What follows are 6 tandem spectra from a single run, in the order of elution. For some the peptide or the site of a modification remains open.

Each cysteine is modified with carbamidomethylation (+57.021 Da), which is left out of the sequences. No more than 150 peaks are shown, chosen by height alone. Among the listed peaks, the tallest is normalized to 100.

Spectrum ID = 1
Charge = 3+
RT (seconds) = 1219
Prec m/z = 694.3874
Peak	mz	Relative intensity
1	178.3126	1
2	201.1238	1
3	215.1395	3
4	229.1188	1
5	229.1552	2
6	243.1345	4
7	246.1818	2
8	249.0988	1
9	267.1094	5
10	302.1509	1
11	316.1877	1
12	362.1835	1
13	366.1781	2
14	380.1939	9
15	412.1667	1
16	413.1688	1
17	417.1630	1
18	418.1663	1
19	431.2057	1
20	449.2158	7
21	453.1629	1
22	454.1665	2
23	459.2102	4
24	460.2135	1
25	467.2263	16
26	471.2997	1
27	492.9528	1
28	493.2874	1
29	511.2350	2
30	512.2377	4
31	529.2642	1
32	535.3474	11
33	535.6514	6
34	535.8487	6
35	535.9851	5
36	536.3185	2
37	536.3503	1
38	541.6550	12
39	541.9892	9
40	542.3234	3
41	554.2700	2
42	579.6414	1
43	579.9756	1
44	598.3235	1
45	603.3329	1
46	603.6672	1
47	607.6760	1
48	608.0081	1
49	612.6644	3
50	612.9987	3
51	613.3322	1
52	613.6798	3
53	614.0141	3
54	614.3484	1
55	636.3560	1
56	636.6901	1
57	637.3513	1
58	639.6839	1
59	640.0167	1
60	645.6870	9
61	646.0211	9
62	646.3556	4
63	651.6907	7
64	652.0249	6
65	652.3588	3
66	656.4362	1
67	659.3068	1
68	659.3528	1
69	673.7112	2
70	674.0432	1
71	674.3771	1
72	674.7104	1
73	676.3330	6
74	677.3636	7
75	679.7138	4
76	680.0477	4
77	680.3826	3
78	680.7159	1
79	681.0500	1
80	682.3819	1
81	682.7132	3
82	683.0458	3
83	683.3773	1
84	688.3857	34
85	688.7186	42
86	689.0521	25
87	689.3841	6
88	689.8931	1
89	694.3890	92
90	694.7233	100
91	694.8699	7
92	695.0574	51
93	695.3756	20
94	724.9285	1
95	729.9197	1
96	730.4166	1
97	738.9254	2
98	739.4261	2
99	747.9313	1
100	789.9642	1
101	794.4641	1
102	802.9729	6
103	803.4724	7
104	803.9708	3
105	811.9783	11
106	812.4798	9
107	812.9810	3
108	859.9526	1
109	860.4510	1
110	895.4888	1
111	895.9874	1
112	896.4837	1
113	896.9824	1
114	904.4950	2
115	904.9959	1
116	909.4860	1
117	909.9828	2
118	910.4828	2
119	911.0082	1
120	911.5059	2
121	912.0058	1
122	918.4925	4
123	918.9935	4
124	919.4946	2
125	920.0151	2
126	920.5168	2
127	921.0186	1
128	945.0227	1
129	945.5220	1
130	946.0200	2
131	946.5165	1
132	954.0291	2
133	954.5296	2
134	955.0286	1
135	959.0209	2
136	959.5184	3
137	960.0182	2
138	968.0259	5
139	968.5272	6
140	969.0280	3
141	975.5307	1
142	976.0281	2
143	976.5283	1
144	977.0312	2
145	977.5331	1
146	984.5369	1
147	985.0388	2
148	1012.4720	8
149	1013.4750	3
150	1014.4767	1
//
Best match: IETDPANRDRRTPITVVK, probability 90%
Theoretical neutral mass: 2080.1389 Da
Termini: one end was not made by the enzyme
Residues the ladder does not order: T3-D4, P5-D9, R10-T12, P13-V16
Labelled peaks:
694.7233  precursor^3+ 13C
694.3890  precursor^3+
695.0574  precursor^3+ 13C2
688.7186  precursor-H2O^3+ 13C
688.3857  precursor-H2O^3+
689.0521  precursor-H2O^3+ 13C2
535.3474  y9^2+
811.9783  y14^2+
812.4798  y14^2+ 13C
1012.4720  b9
803.4724  y14-H2O^2+ 13C
802.9729  y14-H2O^2+
689.3841  precursor-H2O^3+ 13C3
968.5272  b17^2+ 13C
535.8487  y9^2+ 13C
968.0259  b17^2+
243.1345  b2
918.9935  b16^2+ 13C
918.4925  b16^2+
459.2102  b4
1013.4750  b9 13C
803.9708  y14-H2O^2+ 13C2
959.5184  b17-NH3^2+
812.9810  y14^2+ 13C2
614.0141  y16^3+ 13C
215.1395  a2
969.0280  b17^2+ 13C2
613.6798  y16^3+
909.9828  b16-NH3^2+
246.1818  y2
960.0182  b17-NH3^2+ 13C
229.1552  y2-NH3
920.0151  y16^2+
554.2700  PANRD internal
920.5168  y16^2+ 13C
959.0209  b17-H2O^2+
919.4946  b16^2+ 13C2
911.5059  y16-NH3^2+
910.4828  b16-NH3^2+ 13C
985.0388  y17^2+ 13C
977.0312  y17-NH3^2+ 13C2
976.0281  y17-NH3^2+
912.0058  y16-NH3^2+ 13C
911.0082  y16-H2O^2+
909.4860  b16-H2O^2+
316.1877  a3
984.5369  y17^2+
536.3503  y9^2+ 13C2
614.3484  y16^3+ 13C2
859.9526  b15-H2O^2+
977.5331  y17-NH3^2+ 13C3
860.4510  b15-H2O^2+ 13C
976.5283  y17-NH3^2+ 13C
975.5307  y17-H2O^2+
921.0186  y16^2+ 13C2
656.4362  y6
460.2135  b4 13C
201.1238  TV internal
1014.4767  b9 13C2

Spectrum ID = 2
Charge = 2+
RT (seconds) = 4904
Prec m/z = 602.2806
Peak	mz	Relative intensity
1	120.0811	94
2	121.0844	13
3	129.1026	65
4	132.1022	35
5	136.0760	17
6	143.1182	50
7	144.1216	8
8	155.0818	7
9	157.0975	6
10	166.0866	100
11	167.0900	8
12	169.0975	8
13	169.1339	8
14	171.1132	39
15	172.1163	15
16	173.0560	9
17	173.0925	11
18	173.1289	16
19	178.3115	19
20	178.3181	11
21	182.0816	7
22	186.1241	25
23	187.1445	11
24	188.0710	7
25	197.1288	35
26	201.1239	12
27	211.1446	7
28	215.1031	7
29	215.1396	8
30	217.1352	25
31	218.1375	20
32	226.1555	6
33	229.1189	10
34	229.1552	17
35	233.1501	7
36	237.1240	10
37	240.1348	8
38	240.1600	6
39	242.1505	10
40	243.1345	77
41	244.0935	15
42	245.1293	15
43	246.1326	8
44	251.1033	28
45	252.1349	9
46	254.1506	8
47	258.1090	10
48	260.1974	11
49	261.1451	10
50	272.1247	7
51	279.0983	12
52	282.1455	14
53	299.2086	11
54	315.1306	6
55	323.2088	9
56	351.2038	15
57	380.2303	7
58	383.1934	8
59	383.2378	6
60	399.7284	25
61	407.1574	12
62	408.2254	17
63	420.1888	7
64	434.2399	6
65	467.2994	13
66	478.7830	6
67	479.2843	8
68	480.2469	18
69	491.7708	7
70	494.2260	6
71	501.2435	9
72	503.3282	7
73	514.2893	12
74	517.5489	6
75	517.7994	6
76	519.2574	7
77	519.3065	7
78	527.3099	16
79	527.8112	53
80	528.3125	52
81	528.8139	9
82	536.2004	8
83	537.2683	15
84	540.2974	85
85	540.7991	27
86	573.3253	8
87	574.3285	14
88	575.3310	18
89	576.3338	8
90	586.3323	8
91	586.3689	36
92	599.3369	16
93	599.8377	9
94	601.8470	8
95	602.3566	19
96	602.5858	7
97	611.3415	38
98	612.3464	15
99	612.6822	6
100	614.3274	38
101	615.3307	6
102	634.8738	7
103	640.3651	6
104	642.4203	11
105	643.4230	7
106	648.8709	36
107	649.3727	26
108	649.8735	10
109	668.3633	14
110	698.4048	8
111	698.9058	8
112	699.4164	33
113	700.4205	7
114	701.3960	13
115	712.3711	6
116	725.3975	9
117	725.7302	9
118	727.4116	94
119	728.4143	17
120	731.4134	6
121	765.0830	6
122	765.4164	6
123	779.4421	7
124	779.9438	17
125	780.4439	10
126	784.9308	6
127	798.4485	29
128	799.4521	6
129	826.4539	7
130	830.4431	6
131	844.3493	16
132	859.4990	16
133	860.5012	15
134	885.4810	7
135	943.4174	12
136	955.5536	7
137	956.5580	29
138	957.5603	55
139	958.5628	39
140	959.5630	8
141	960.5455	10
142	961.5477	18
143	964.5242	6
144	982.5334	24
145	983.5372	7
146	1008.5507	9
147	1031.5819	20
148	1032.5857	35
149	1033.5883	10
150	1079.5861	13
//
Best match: DYQEGPPGVEI, probability 90%
Theoretical neutral mass: 1202.5455 Da
Termini: one end was not made by the enzyme
Residues the ladder does not order: D1-Y2, P7-G8
Labelled peaks:
243.1345  y2-H2O
611.3415  y6
132.1022  y1
251.1033  a2
136.0760  Imm-Y
844.3493  b8
612.3464  y6 13C
668.3633  y7
407.1574  b3
943.4174  b9
514.2893  y5
279.0983  b2
261.1451  y2
536.2004  b4

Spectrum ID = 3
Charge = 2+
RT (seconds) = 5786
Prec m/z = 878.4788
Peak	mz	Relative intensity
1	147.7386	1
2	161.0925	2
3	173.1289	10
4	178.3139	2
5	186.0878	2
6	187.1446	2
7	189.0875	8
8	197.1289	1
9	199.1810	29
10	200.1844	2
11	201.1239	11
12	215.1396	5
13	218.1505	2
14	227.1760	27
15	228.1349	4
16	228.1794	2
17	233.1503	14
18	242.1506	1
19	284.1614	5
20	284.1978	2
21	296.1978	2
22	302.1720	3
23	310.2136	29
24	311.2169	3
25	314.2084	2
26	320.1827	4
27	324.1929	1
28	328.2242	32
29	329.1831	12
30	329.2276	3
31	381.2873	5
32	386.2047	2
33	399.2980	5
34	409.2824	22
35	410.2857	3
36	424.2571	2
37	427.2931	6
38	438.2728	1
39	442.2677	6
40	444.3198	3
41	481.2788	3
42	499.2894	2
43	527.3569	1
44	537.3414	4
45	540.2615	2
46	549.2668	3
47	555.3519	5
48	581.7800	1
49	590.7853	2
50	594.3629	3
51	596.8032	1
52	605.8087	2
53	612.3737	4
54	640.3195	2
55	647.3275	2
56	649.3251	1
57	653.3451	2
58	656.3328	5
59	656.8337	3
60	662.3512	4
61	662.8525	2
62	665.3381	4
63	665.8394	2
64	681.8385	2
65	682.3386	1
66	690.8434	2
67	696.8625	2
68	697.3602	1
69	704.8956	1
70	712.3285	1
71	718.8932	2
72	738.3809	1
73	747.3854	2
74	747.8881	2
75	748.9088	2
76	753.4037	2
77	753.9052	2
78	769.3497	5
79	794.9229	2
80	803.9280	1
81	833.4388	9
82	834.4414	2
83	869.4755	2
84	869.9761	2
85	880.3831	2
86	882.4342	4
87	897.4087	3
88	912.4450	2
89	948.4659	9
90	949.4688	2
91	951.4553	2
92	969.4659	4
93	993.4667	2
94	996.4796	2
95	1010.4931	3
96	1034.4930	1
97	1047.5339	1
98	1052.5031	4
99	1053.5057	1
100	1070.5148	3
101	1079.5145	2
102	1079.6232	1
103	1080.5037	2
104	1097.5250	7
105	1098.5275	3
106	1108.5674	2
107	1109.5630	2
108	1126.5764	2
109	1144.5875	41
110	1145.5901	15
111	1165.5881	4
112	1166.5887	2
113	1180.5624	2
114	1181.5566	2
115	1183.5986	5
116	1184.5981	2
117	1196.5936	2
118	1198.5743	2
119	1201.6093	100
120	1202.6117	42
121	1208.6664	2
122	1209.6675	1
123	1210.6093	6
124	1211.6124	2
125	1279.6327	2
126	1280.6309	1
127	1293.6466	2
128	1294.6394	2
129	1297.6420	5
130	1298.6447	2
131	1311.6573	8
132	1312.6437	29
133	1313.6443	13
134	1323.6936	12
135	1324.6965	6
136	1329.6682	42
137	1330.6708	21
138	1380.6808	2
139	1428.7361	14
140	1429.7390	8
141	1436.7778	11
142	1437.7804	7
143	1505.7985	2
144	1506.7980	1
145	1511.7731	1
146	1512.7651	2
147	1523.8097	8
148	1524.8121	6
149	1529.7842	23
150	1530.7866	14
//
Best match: LITVQGPVDREDLSTL, probability 99%
Theoretical neutral mass: 1754.9414 Da
Termini: one end was not made by the enzyme
Residues the ladder does not order: T15-L16
Labelled peaks:
1201.6093  y11
1329.6682  y12
1202.6117  y11 13C
1144.5875  y10
328.2242  b3
310.2136  b3-H2O
1312.6437  y12-NH3
199.1810  a2
227.1760  b2
1529.7842  y14
409.2824  b4-H2O
1330.6708  y12 13C
1145.5901  y10 13C
1428.7361  y13
233.1503  y2
1530.7866  y14 13C
1313.6443  y12-NH3 13C
329.1831  TVQ internal
1323.6936  b12
1436.7778  b13
201.1239  TV internal
173.1289  TV-CO internal
833.4388  y7
948.4659  y8
1429.7390  y13 13C
1311.6573  y12-H2O
1523.8097  b14
189.0875  ST internal
1437.7804  b13 13C
427.2931  b4
442.2677  ITVQ internal
1324.6965  b12 13C
1524.8121  b14 13C
555.3519  b5
656.3328  y12-H2O^2+
399.2980  a4
215.1396  y2-H2O
1183.5986  y11-H2O
662.3512  b12^2+
537.3414  b5-H2O
228.1349  VQ internal
612.3737  b6
320.1827  y3
665.3381  y12^2+
302.1720  y3-H2O
329.2276  b3 13C
594.3629  b6-H2O
410.2857  b4-H2O 13C
311.2169  b3-H2O 13C
656.8337  y12-H2O^2+ 13C
753.4037  b14-H2O^2+
296.1978  ITV-H2O internal
1208.6664  b11
1184.5981  y11-H2O 13C
869.4755  precursor-H2O^2+
949.4688  y8 13C
1512.7651  y14-NH3
662.8525  b12^2+ 13C
834.4414  y7 13C
869.9761  precursor-H2O^2+ 13C
386.2047  TVQG internal
200.1844  a2 13C
653.3451  b12-H2O^2+
314.2084  ITV internal
753.9052  b14-H2O^2+ 13C
1505.7985  b14-H2O
161.0925  ST-CO internal
228.1794  b2 13C
1126.5764  y10-H2O
718.8932  b13^2+
186.0878  QG internal
665.8394  y12^2+ 13C
1079.6232  b10
712.3285  PVDRED internal
1511.7731  y14-H2O
803.9280  b15-H2O^2+
1047.5339  y9
197.1289  PV internal
527.3569  a5
1209.6675  b11 13C
1506.7980  b14-H2O 13C

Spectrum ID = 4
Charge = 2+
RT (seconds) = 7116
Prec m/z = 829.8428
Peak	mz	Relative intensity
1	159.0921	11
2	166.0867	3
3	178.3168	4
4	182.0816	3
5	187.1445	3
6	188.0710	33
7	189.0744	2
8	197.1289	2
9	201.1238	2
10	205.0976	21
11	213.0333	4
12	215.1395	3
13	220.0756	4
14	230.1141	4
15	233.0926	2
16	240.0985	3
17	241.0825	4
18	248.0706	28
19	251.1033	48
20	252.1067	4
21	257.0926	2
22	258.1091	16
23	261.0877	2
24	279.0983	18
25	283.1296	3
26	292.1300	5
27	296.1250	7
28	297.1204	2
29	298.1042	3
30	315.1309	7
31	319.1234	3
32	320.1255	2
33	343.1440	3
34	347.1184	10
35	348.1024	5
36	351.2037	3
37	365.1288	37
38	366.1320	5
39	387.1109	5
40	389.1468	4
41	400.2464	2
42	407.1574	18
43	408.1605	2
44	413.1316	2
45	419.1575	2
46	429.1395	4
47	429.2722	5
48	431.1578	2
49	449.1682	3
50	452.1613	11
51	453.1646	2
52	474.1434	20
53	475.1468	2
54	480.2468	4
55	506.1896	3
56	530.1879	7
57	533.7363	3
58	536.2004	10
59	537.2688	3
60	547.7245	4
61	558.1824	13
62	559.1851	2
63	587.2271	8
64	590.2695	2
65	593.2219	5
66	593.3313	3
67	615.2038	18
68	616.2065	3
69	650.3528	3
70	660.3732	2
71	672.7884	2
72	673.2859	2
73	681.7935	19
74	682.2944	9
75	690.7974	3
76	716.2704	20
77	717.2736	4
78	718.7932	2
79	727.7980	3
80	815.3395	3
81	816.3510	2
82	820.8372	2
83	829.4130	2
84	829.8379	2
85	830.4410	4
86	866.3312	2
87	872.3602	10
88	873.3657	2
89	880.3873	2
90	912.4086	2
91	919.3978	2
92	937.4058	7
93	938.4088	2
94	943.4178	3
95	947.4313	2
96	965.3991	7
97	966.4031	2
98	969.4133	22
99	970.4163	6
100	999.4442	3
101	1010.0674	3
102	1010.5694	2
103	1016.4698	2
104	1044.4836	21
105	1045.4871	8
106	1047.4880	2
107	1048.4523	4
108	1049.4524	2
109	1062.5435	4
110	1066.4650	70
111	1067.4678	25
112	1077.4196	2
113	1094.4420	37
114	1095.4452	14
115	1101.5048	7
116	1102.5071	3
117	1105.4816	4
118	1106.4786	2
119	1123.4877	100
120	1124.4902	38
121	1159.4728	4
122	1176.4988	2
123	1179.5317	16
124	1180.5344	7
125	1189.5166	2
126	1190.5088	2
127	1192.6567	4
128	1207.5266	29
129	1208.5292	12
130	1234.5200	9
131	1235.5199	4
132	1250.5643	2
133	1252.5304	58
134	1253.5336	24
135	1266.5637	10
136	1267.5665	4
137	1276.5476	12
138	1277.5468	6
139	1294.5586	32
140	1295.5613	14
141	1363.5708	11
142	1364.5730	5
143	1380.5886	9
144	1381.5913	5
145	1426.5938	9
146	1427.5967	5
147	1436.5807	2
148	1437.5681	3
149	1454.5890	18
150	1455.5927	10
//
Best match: DYQEGPPGVEISCW, carrying a sodium ion in place of a proton (+21.982 Da) at an undetermined site, probability 90%
Labelled peaks:
1123.4877  y10
1066.4650  y9
1252.5304  y11
251.1033  a2
1124.4902  y10 13C
1094.4420  b10
365.1288  y2
1294.5586  b12
1207.5266  b11
248.0706  SC internal
1067.4678  y9 13C
1253.5336  y11 13C
969.4133  y8
205.0976  y1
716.2704  y5
1454.5890  b13
407.1574  b3
279.0983  b2
1179.5317  a11
258.1091  QE internal
1295.5613  b12 13C
1095.4452  b10 13C
1276.5476  b12-H2O
1208.5292  b11 13C
159.0921  Imm-W
452.1613  y3
1363.5708  y12-NH3
872.3602  y7
1455.5927  b13 13C
347.1184  y2-H2O
536.2004  b4
1266.5637  a12
1426.5938  a13
1380.5886  y12
1234.5200  y11-H2O
315.1309  QEG internal
1180.5344  a11 13C
970.4163  y8 13C
1277.5468  b12-H2O 13C
593.2219  b5
292.1300  YQ internal
1427.5967  a13 13C
1364.5730  y12-NH3 13C
366.1320  y2 13C
1381.5913  y12 13C
1235.5199  y11-H2O 13C
1048.4523  y9-H2O
1267.5665  a12 13C
717.2736  y5 13C
389.1468  b3-H2O
1105.4816  y10-H2O
220.0756  SC-CO internal
230.1141  QE-CO internal
252.1067  a2 13C
943.4178  b9
240.0985  QE-H2O internal
351.2037  PPGV internal
815.3395  y6
1437.5681  b13-NH3
873.3657  y7 13C
201.1238  IS internal
408.1605  b3 13C
1436.5807  b13-H2O
297.1204  QEG-H2O internal
820.8372  precursor-H2O^2+
1077.4196  b10-NH3
261.0877  b2-H2O
1190.5088  b11-NH3
1106.4786  y10-H2O 13C
1049.4524  y9-H2O 13C
1189.5166  b11-H2O
453.1646  y3 13C

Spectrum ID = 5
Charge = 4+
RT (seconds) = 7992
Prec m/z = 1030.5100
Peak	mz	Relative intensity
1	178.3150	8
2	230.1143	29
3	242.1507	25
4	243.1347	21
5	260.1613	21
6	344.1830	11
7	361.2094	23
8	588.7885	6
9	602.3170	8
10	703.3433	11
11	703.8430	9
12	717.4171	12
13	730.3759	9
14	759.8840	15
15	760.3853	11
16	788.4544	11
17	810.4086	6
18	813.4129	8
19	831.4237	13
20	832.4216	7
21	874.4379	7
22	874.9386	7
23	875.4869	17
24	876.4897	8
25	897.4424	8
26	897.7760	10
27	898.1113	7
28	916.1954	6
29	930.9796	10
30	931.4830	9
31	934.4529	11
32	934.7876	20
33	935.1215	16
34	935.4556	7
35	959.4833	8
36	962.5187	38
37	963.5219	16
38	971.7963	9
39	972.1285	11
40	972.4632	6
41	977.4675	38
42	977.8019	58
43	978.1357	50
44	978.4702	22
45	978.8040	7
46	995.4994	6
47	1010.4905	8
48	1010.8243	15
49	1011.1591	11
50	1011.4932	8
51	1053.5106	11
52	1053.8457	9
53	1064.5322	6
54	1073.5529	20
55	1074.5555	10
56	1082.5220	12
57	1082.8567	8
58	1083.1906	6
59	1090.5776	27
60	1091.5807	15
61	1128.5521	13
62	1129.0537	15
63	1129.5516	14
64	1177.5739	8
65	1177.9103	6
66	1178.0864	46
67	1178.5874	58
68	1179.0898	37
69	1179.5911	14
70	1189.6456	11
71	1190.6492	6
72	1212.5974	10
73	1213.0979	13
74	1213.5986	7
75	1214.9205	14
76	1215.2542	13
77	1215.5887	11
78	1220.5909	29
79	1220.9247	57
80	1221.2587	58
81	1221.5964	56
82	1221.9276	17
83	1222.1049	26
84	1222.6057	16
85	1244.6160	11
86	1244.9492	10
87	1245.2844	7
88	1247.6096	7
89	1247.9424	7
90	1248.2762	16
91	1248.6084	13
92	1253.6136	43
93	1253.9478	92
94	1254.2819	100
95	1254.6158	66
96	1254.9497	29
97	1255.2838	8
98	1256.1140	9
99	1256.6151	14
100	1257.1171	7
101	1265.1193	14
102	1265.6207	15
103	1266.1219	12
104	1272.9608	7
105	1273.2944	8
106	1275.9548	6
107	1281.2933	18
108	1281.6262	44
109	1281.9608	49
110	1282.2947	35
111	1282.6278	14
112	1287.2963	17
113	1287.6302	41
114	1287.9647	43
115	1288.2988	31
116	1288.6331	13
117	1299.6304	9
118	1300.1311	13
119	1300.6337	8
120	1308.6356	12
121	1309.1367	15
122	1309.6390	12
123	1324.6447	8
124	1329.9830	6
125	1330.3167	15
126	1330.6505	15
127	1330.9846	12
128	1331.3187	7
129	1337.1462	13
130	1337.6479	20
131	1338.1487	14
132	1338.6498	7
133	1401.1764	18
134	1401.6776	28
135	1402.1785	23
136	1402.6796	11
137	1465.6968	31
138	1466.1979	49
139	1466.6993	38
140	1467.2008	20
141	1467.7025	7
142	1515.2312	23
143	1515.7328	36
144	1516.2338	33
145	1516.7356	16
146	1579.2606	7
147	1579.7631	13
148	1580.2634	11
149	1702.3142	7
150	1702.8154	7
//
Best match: RKDIENQYETQITQIEHEVSSSGQEVQSSAKEVTQL, probability 99%
Theoretical neutral mass: 4118.0040 Da
Termini: one end was not made by the enzyme
Residues the ladder does not order: R1-E9, T10-Q11, H17-E18
Labelled peaks:
1254.2819  b33^3+ 13C2
1253.9478  b33^3+ 13C
1254.6158  b33^3+ 13C3
1178.5874  b19^2+ 13C
977.8019  b25^3+ 13C
1221.2587  b32^3+ 13C2
1220.9247  b32^3+ 13C
1221.5964  b32^3+ 13C3
978.1357  b25^3+ 13C2
1466.1979  b25^2+ 13C
1178.0864  b19^2+
1253.6136  b33^3+
1287.9647  b34^3+ 13C2
1287.6302  b34^3+ 13C
1466.6993  b25^2+ 13C2
962.5187  y9
977.4675  b25^3+
1179.0898  b19^2+ 13C2
1515.7328  b26^2+ 13C
1516.2338  b26^2+ 13C2
1465.6968  b25^2+
1288.2988  b34^3+ 13C3
230.1143  TQ internal
1220.5909  b32^3+
1401.6776  b24^2+ 13C
1090.5776  y10
242.1507  y2-H2O
1515.2312  b26^2+
1402.1785  b24^2+ 13C2
361.2094  y3
978.4702  b25^3+ 13C3
260.1613  y2
243.1347  y2-NH3
1337.6479  b23^2+ 13C
1467.2008  b25^2+ 13C3
1073.5529  y10-NH3
934.7876  b24^3+ 13C
1401.1764  b24^2+
875.4869  y8
1287.2963  b34^3+
1516.7356  b26^2+ 13C3
963.5219  y9 13C
935.1215  b24^3+ 13C2
1091.5807  y10 13C
1330.6505  b35^3+ 13C2
1330.3167  b35^3+ 13C
1129.0537  b18^2+ 13C
1265.6207  b21^2+ 13C
759.8840  b12^2+
1309.1367  b22^2+ 13C
1010.8243  b26^3+ 13C
1256.6151  b21-H2O^2+ 13C
1179.5911  b19^2+ 13C3
1129.5516  b18^2+ 13C2
1338.1487  b23^2+ 13C2
1265.1193  b21^2+
1213.0979  b20-H2O^2+ 13C
1300.1311  b22-H2O^2+ 13C
1579.7631  b27^2+ 13C
1337.1462  b23^2+
1128.5521  b18^2+
1309.6390  b22^2+ 13C2
717.4171  y6
1330.9846  b35^3+ 13C3
1308.6356  b22^2+
1266.1219  b21^2+ 13C2
1580.2634  b27^2+ 13C2
760.3853  b12^2+ 13C
788.4544  y7
934.4529  b24^3+
344.1830  y3-NH3
1011.1591  b26^3+ 13C2
1402.6796  b24^2+ 13C3
1189.6456  y11
703.3433  b11^2+
1212.5974  b20-H2O^2+
1074.5555  y10-NH3 13C
930.9796  b15^2+
1256.1140  b21-H2O^2+
703.8430  b11^2+ 13C
1299.6304  b22-H2O^2+
931.4830  b15^2+ 13C
876.4897  y8 13C
1010.4905  b26^3+
1177.5739  b31^3+
1300.6337  b22-H2O^2+ 13C2
1011.4932  b26^3+ 13C3
1579.2606  b27^2+
1257.1171  b21-H2O^2+ 13C2
935.4556  b24^3+ 13C3
1213.5986  b20-H2O^2+ 13C2
874.4379  b14^2+
1338.6498  b23^2+ 13C3
874.9386  b14^2+ 13C
1190.6492  y11 13C
588.7885  b9^2+
1177.9103  b31^3+ 13C
995.4994  b16^2+
1329.9830  b35^3+
810.4086  b13^2+

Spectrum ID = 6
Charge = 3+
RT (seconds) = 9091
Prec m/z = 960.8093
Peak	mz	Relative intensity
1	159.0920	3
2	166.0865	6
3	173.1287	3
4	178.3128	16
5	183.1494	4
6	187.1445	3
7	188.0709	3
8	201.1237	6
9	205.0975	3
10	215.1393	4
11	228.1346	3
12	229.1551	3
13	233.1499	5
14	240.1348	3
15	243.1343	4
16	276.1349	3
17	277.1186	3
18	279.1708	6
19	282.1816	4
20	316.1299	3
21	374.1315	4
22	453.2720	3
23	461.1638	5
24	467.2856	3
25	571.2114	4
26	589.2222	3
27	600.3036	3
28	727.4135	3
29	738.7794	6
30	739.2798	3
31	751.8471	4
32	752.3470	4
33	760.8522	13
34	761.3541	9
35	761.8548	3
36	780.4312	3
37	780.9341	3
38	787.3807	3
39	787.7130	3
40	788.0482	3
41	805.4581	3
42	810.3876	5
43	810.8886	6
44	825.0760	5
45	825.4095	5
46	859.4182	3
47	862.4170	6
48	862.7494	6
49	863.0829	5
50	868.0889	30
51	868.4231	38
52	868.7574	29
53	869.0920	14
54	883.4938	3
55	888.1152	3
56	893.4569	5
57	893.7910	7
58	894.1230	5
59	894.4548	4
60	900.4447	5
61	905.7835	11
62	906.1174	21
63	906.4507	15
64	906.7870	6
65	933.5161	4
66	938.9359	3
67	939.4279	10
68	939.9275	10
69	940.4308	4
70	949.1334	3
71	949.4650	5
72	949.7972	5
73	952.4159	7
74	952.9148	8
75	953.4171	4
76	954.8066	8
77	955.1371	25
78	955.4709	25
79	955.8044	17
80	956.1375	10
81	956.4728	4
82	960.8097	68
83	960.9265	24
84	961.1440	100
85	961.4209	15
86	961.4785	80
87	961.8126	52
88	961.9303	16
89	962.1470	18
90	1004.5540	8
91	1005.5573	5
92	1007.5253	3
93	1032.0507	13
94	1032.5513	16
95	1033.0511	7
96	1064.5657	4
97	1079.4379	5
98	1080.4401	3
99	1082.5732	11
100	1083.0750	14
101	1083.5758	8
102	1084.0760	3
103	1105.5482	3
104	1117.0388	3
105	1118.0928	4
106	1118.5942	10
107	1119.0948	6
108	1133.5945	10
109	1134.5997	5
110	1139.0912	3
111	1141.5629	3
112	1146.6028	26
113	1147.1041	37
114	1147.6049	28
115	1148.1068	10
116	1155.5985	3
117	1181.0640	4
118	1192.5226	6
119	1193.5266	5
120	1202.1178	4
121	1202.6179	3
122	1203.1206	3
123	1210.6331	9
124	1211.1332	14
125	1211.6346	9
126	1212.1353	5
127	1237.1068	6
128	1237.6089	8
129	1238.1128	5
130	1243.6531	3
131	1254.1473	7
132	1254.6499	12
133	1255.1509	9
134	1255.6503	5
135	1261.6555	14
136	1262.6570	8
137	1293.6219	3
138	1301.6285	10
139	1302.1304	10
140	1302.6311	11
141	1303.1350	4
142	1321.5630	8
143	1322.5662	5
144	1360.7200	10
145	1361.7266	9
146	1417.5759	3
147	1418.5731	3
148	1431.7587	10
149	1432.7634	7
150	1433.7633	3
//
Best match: unassigned

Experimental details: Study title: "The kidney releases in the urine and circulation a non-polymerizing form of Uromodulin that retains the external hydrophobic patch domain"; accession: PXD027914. The sample was sourced from Homo sapiens. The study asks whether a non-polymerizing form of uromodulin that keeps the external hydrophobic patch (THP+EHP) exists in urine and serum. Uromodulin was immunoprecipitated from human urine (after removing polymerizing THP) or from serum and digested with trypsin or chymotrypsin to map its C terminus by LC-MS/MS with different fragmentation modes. Recorded for this sample: method: Orbitrap Fusion Lumos, chymotrypsin digest, EThcD. Protein digestion was performed with chymotrypsin. The spectra were recorded with HCD fragmentation.